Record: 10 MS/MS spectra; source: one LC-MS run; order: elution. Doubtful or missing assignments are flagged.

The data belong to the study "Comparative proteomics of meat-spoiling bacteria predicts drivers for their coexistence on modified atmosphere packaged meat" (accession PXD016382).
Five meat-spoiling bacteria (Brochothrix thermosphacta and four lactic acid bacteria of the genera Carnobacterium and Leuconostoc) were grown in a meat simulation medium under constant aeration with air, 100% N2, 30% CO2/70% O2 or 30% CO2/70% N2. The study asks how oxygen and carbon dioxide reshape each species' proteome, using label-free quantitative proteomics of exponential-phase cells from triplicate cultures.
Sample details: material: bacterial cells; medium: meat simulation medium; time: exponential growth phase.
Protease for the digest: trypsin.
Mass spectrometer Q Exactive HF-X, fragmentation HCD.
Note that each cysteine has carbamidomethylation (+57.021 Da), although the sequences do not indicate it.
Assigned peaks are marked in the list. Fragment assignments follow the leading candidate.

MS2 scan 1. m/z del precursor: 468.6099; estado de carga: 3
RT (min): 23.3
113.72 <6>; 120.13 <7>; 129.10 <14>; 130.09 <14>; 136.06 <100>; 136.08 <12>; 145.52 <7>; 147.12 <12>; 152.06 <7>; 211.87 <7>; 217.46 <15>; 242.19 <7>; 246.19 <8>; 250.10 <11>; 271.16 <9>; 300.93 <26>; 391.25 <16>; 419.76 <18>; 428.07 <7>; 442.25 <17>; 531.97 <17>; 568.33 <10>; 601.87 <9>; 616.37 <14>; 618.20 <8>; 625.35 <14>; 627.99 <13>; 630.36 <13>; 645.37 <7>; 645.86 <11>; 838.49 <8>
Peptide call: not identified

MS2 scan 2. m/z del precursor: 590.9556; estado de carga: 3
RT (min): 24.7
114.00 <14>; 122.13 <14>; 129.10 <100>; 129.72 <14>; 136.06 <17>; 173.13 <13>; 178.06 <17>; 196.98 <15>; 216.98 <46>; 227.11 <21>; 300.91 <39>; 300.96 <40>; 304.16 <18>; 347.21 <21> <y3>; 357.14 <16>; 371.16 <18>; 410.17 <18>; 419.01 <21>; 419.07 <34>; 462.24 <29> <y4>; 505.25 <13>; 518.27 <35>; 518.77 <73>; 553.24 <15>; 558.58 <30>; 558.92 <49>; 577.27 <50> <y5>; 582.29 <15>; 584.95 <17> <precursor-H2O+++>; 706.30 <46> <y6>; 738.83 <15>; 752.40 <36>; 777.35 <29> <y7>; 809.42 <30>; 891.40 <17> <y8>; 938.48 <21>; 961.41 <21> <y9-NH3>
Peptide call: LKHVEDASNAEDDATR
How sure: highly likely
Calculated monoisotopic mass: 1769.8180 Da; Error: +15.2 ppm; Intensity explained: 22%; Taxon: Brochothrix thermosphacta

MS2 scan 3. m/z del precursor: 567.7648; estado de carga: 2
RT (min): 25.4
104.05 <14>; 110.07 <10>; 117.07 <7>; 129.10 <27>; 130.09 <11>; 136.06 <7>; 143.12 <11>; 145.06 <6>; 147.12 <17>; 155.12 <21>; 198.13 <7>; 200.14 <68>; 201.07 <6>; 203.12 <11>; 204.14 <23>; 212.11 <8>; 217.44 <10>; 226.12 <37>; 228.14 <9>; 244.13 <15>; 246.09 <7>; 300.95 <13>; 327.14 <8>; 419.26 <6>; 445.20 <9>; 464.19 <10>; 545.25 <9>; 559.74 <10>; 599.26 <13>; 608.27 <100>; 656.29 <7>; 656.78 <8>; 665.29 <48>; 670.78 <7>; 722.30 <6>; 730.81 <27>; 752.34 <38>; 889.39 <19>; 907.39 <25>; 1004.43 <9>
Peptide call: no reliable match

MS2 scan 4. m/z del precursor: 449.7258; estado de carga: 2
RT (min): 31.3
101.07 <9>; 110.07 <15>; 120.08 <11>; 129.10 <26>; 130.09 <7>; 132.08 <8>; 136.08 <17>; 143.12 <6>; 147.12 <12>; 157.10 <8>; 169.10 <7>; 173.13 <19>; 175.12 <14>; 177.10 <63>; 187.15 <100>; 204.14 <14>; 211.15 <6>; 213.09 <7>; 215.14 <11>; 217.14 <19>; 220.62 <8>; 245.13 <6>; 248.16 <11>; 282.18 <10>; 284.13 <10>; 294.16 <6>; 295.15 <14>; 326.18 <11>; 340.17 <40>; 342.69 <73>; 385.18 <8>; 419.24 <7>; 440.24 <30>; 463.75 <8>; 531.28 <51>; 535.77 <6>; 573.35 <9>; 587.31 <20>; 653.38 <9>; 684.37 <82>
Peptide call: unassigned

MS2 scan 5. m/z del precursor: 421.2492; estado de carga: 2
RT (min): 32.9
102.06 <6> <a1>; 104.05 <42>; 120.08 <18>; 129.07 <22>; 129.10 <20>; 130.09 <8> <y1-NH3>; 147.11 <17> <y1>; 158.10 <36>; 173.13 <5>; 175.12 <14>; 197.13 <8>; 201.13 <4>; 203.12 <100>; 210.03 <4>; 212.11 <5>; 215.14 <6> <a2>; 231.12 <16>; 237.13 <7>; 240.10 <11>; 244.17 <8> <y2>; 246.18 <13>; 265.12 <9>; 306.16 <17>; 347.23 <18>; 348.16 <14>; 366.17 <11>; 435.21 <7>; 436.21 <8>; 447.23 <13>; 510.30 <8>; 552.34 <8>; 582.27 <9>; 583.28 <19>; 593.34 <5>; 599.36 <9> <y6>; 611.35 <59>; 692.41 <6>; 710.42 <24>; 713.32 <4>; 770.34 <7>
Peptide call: EIGGQLPK
How sure: about even

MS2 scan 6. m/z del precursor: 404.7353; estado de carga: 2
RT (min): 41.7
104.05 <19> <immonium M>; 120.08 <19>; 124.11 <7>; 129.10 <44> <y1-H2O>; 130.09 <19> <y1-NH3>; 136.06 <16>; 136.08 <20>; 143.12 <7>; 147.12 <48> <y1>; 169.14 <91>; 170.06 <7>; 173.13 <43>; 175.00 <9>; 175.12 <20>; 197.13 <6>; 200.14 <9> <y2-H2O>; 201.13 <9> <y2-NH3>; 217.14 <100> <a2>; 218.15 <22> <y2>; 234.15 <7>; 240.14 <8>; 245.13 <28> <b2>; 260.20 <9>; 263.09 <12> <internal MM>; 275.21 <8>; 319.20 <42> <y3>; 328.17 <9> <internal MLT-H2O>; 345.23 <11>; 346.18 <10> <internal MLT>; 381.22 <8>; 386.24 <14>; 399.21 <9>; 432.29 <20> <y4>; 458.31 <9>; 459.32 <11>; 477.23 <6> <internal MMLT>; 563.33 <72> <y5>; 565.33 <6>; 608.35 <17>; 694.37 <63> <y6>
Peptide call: IMMLTAK selected as M+1
How sure: highly likely
Calculated monoisotopic mass: 806.4394 Da; Intensity explained: 60%

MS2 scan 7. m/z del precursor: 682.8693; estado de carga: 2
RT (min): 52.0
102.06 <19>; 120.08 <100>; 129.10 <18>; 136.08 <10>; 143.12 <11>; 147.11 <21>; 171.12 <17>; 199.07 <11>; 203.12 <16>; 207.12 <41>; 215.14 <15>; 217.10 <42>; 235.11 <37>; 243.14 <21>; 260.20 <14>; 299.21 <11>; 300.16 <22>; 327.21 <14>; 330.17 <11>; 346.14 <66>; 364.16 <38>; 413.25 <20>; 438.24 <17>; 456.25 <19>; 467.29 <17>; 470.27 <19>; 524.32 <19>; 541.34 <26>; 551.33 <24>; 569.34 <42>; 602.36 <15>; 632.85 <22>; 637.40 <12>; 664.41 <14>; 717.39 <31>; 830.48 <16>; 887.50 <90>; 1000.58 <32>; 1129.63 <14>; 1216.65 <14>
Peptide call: not identified

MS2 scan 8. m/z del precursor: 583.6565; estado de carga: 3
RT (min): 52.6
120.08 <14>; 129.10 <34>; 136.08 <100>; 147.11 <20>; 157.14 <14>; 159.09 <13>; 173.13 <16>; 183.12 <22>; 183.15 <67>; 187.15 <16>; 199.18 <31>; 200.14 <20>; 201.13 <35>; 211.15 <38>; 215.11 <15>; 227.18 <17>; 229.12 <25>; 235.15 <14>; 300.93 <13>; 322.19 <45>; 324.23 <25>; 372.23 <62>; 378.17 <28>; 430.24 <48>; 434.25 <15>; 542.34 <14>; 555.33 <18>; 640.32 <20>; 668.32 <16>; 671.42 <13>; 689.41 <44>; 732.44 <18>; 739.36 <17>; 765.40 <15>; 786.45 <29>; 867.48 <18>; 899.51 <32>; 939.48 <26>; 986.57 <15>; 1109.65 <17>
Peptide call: not identified

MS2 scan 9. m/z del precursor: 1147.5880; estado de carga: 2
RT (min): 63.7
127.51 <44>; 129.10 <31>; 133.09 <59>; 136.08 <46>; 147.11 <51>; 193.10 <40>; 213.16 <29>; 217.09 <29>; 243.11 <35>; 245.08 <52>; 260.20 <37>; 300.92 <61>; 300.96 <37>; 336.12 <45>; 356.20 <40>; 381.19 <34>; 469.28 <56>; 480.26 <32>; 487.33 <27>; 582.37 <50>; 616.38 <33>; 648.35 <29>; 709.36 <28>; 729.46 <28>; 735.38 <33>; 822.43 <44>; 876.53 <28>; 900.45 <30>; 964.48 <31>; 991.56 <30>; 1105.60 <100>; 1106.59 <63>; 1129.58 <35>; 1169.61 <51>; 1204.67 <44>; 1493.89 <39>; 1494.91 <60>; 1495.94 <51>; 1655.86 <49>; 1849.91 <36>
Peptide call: no reliable match

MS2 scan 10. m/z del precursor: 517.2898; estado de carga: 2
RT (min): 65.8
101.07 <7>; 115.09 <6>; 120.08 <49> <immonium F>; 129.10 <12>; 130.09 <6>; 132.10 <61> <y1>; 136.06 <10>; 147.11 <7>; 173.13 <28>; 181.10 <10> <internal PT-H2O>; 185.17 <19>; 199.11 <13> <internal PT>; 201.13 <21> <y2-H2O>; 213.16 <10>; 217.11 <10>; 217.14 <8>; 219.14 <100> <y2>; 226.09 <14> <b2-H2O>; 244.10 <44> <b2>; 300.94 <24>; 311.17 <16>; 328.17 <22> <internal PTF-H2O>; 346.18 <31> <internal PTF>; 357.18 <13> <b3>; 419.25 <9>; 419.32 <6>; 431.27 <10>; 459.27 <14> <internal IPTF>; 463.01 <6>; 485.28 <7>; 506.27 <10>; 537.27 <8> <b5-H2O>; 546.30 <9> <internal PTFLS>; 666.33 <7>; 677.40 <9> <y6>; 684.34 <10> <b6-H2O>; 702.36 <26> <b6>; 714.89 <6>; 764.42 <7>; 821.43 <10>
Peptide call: ENIPTFLSL
How sure: highly likely
Calculated monoisotopic mass: 1032.5492 Da; Error: +15.4 ppm; Intensity explained: 65%; Taxon: Brochothrix thermosphacta